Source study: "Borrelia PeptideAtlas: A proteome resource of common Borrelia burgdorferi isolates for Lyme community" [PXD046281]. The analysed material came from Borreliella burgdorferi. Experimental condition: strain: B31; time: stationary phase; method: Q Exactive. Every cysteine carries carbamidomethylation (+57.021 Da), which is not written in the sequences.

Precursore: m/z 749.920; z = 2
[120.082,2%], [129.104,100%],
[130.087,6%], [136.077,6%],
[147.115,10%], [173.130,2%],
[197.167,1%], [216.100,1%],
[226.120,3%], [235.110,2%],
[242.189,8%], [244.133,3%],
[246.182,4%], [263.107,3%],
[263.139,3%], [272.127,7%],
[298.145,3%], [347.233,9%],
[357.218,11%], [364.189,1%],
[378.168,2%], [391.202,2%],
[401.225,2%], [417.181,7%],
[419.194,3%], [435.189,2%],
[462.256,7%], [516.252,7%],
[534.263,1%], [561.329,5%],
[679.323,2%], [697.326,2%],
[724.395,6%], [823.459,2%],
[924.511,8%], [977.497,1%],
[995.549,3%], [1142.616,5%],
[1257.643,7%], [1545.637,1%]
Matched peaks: no assignments
Hits: unidentified
Measured neutral mass: 1497.825 Da